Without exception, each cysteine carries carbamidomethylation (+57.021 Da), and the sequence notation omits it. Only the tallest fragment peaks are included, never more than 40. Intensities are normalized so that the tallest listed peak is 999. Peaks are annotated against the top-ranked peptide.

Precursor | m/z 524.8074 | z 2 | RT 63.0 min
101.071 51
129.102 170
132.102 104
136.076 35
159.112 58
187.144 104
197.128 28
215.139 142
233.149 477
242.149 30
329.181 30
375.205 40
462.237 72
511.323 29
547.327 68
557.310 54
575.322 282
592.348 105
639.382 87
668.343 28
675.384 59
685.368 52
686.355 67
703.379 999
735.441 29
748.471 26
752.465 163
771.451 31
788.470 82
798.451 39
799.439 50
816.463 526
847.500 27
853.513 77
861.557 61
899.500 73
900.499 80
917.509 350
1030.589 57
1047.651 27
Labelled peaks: 132.10 (y1), 233.15 (y2), 375.21 (b3), 462.24 (b4), 575.32 (b5), 703.38 (b6), 816.46 (b7), 917.51 (b8), 215.14 (y2-H2O), 511.32 (b5-CH4SO), 557.31 (b5-H2O), 639.38 (b6-CH4SO), 685.37 (b6-H2O), 686.36 (b6-NH3), 752.47 (b7-CH4SO), 798.45 (b7-H2O), 799.44 (b7-NH3), 853.51 (b8-CH4SO), 899.50 (b8-H2O), 547.33 (a5), 675.38 (a6), 788.47 (a7), 242.15 (int IQ), 329.18 (int SIQ), 101.07 (Q immonium), 900.50 (b8-H2O+i)
Potential peptides:
- KM(+15.99)VSIQITL: very strong
Modified residues: oxidation on M2
Mass error: +0.4 ppm
Cleavages seen: 6 of 8
Source protein: AP-3 complex subunit beta-1 (AP3B1, O00203)
Position in protein: 898-906

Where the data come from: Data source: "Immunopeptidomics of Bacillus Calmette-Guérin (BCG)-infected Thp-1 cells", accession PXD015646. The sample: organism: Homo sapiens infected with Mycobacterium bovis BCG; strain: THP-1; material: macrophage-like cells (PMA-differentiated); treatment: infection with BCG-GFP; extract: HLA class I-bound peptides (W6/32 immunoprecipitation); fraction: pooled even HPLC fractions. Data were acquired on peptides that had not been treated with a protease. Run on Orbitrap Fusion Lumos.